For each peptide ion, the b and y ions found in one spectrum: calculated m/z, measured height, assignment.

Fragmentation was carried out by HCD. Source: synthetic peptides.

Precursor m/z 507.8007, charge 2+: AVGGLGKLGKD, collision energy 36
844.489 <100>(y9) 617.362 <44>(y6) 171.113 <37>(b2)
422.748 <20>(y9(2+)) 134.045 <18>(y1) 583.356 <17>(b7)
228.134 <15>(b3) 787.467 <13>(y8) 432.245 <13>(y4)
285.156 <11>(b4) 319.161 <11>(y3) 730.446 <9>(y7)
472.282 <8>(y10(2+)) 560.340 <8>(y5) 262.140 <7>(y2)
394.237 <6>(y8(2+)) 398.240 <3>(b5)

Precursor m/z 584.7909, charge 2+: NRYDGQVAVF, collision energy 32
904.427 <100>(b8) 734.322 <96>(b6) 166.086 <55>(y1)
833.390 <49>(b7) 549.242 <23>(b4) 265.155 <20>(y2)
367.664 <16>(b6(2+)) 1003.496 <13>(b9) 417.199 <12>(b7(2+))
452.717 <7>(b8(2+)) 606.263 <6>(b5) 434.215 <4>(b3)
271.151 <3>(b2)

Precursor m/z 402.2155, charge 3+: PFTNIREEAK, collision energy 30
554.293 <100>(y9(2+)) 480.759 <66>(y8(2+)) 218.150 <33>(y2)
147.113 <30>(y1) 859.463 <15>(y7) 494.248 <14>(b8(2+))
245.128 <13>(b2) 430.235 <10>(y7(2+)) 960.511 <8>(y8)
632.336 <5>(y5) 745.420 <5>(y6) 476.235 <4>(y4)
529.767 <3>(b9(2+)) 346.176 <3>(b3) 429.727 <3>(b7(2+))
347.193 <2>(y3) 373.214 <2>(y6(2+)) 460.219 <2>(b4)
365.206 <1>(b6(2+))

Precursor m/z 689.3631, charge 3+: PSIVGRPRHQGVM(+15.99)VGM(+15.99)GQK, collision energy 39
147.113 <100>(y1) 185.092 <79>(b2) 332.193 <44>(y3)
716.385 <40>(b13(2+)) 707.420 <37>(b7) 298.176 <34>(b3)
642.868 <33>(b12(2+)) 794.430 <30>(b15(2+)) 610.367 <22>(b6)
593.334 <22>(b11(2+)) 863.521 <16>(b8) 564.823 <10>(b10(2+))
432.264 <10>(b8(2+)) 275.171 <9>(y2) 500.794 <7>(b9(2+))

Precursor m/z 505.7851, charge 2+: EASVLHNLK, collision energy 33
624.383 <100>(y5) 511.299 <94>(y4) 374.240 <56>(y3)
810.483 <49>(y7) 147.113 <47>(y1) 405.745 <24>(y7(2+))
201.087 <22>(b2) 723.451 <20>(y6) 312.695 <16>(y5(2+))
441.264 <15>(y8(2+)) 288.119 <13>(b3) 362.229 <12>(y6(2+))
260.197 <11>(y2) 864.457 <7>(b8) 751.373 <4>(b7)
256.153 <4>(y4(2+)) 387.187 <3>(b4) 637.330 <3>(b6)

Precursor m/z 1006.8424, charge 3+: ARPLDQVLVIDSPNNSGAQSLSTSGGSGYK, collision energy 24
992.589 <100>(b9) 843.384 <94>(y9) 856.398 <88>(y18(2+))
1043.500 <65>(y11) 1307.732 <57>(b12) 893.520 <52>(b8)
496.798 <46>(b9(2+)) 1105.673 <46>(b10) 1220.700 <41>(b11)
1299.618 <38>(y14) 899.914 <37>(y19(2+)) 1171.559 <36>(y12)
780.436 <33>(b7) 756.352 <32>(y8) 956.468 <31>(y10)
447.264 <30>(b8(2+)) 860.455 <25>(b16(2+)) 655.305 <24>(y7)
568.273 <24>(y6) 988.513 <23>(b19(2+)) 1013.969 <21>(y21(2+))
1386.650 <19>(y15) 1242.596 <18>(y13) 924.484 <16>(b18(2+))
1032.029 <14>(b20(2+)) 367.198 <11>(y3) 1711.788 <10>(y18)
1063.503 <10>(y22(2+)) 654.370 <9>(b12(2+)) 390.722 <9>(b7(2+))
511.251 <9>(y5) 147.113 <8>(y1) 681.368 <8>(b6)
816.939 <8>(b15(2+)) 228.146 <8>(b2) 1088.572 <8>(b21(2+))
610.854 <7>(b11(2+)) 1500.693 <7>(y16) 1798.820 <7>(y19)
454.230 <6>(y4) 693.828 <6>(y15(2+)) 1913.847 <6>(y20)
310.176 <5>(y2) 586.283 <5>(y12(2+)) 759.917 <5>(b14(2+))
1518.828 <5>(b14) 750.850 <4>(y16(2+)) 1233.609 <4>(y25(2+))
1614.735 <4>(y17) 1120.046 <4>(y23(2+)) 1182.611 <3>(b23(2+))

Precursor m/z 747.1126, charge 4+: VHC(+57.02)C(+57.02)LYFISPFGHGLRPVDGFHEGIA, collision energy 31
903.458 <100>(y17(2+)) 833.343 <96>(b6) 980.412 <92>(b7)
946.974 <63>(y18(2+)) 237.135 <61>(b2) 670.280 <57>(b5)
602.641 <43>(y17(3+)) 752.886 <29>(y14(2+)) 730.352 <28>(y7)
781.397 <25>(y15(2+)) 397.165 <25>(b3) 631.652 <23>(y18(3+))
526.262 <20>(y5) 1003.516 <20>(y19(2+)) 854.931 <20>(y16(2+))
490.710 <19>(b7(2+)) 417.175 <19>(b6(2+)) 557.196 <17>(b4)
684.357 <16>(y13(2+)) 1093.496 <15>(b8) 1077.050 <14>(y20(2+))
1367.707 <12>(y13) 590.768 <8>(b9(2+)) 502.260 <7>(y14(3+))
673.330 <7>(y6) 203.139 <7>(y2) 1041.500 <7>(y10)
1158.582 <7>(y21(2+)) 570.290 <6>(y16(3+)) 1180.528 <6>(b9)
335.644 <6>(b5(2+)) 681.334 <6>(b17(3+)) 866.416 <4>(b22(3+))
1230.591 <4>(b21(2+)) 810.418 <3>(y22(3+)) 389.203 <3>(y4)

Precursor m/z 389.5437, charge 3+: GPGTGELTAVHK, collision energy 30
555.325 <100>(y5) 284.172 <78>(y2) 454.277 <69>(y4)
668.409 <37>(y6) 155.081 <35>(b2) 147.113 <33>(y1)
383.240 <30>(y3) 854.473 <23>(y8) 499.215 <19>(b6)
278.166 <18>(y5(2+)) 427.740 <15>(y8(2+)) 506.775 <12>(y10(2+))
334.708 <10>(y6(2+)) 313.151 <10>(b4) 212.103 <8>(b3)
797.452 <8>(y7) 612.299 <8>(b7) 227.642 <8>(y4(2+))
370.172 <7>(b5)

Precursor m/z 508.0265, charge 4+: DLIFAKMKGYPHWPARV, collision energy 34
442.277 <100>(y4) 563.301 <69>(y14(3+)) 600.996 <67>(y15(3+))
229.118 <52>(b2) 628.357 <35>(y5) 514.278 <19>(y13(3+))
770.914 <16>(y13(2+)) 671.348 <16>(y11(2+)) 431.738 <16>(y7(2+))
605.828 <14>(y10(2+)) 490.599 <11>(y12(3+)) 735.395 <11>(y12(2+))
862.468 <10>(y7) 541.780 <9>(y9(2+)) 342.202 <7>(b3)
765.415 <7>(y6) 844.448 <5>(y14(2+)) 118.086 <5>(y1)
383.211 <5>(y6(2+)) 701.371 <5>(b12(2+)) 221.642 <4>(y4(2+))
345.224 <4>(y3) 1082.553 <4>(y9) 562.294 <3>(b14(3+))
314.682 <3>(y5(2+)) 422.230 <2>(b11(3+)) 560.308 <1>(b5)
489.271 <1>(b4) 513.269 <1>(y8(2+)) 1210.648 <1>(y10)
584.315 <1>(b10(2+)) 447.901 <1>(y11(3+)) 274.187 <1>(y2)

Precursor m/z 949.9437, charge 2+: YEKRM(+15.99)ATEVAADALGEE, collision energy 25
726.843 <100>(b13(2+)) 876.417 <90>(b16(2+)) 783.385 <89>(b14(2+))
691.324 <54>(b12(2+)) 811.896 <40>(b15(2+)) 1124.541 <26>(b9)
447.209 <22>(y4) 518.246 <20>(y5) 1381.642 <19>(b12)
803.891 <17>(y15(2+)) 1195.578 <15>(b10) 1266.615 <15>(b11)
1025.472 <14>(b8) 633.811 <12>(b11(2+)) 277.103 <12>(y2)
334.124 <11>(y3) 1452.679 <10>(b13) 775.347 <10>(y8)
148.060 <10>(y1) 598.292 <9>(b10(2+)) 704.310 <7>(y7)
896.429 <6>(b7) 293.113 <6>(b2) 633.273 <6>(y6)

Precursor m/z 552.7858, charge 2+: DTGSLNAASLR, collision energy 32
631.352 <100>(y6) 888.490 <69>(y9) 517.309 <46>(y5)
744.436 <42>(y7) 446.272 <37>(y4) 217.082 <29>(b2)
831.468 <22>(y8) 375.235 <21>(y3) 361.135 <13>(b4)
175.119 <10>(y1) 274.103 <5>(b3) 288.203 <4>(y2)
474.219 <2>(b5) 659.299 <2>(b7) 372.722 <2>(y7(2+))
588.262 <1>(b6) 495.272 <1>(y10(2+)) 316.180 <1>(y6(2+))
730.337 <1>(b8) 416.238 <1>(y8(2+)) 989.537 <1>(y10)
444.749 <1>(y9(2+))

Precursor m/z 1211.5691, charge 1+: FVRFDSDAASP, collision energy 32
867.400 <100>(b7) 665.341 <66>(b5) 403.245 <19>(b3)
1096.506 <18>(b10) 247.144 <9>(b2) 938.437 <7>(b8)

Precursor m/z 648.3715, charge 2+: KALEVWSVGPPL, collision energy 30
326.207 <100>(y3) 229.155 <56>(y2) 970.536 <48>(b9)
383.229 <45>(y4) 913.514 <23>(b8) 541.334 <22>(b5)
727.414 <15>(b6) 814.446 <11>(b7) 755.409 <11>(y7)
1067.588 <9>(b10) 569.329 <9>(y6) 442.266 <8>(b4)
582.824 <7>(b11(2+)) 482.297 <6>(y5) 485.771 <5>(b9(2+))
313.223 <4>(b3) 534.298 <3>(b10(2+)) 200.139 <2>(b2)
854.477 <2>(y8) 407.727 <1>(b7(2+)) 132.102 <1>(y1)
457.261 <1>(b8(2+))

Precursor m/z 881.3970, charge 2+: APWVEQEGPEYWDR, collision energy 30
922.405 <100>(y7) 355.176 <100>(b3) 1308.549 <88>(y10)
169.097 <50>(b2) 1179.506 <49>(y9) 1051.448 <44>(y8)
1407.618 <44>(y11) 175.119 <40>(y1) 454.245 <40>(b4)
865.384 <33>(y6) 639.289 <25>(y4) 476.225 <22>(y3)
845.878 <22>(y13(2+)) 583.287 <21>(b5) 1593.697 <17>(y12)
290.146 <15>(y2) 840.389 <14>(b7) 711.346 <11>(b6)
897.410 <3>(b8) 797.352 <3>(y12(2+)) 768.331 <2>(y5)
1123.505 <1>(b10) 526.228 <1>(y8(2+)) 590.257 <1>(y9(2+))
1286.569 <1>(b11)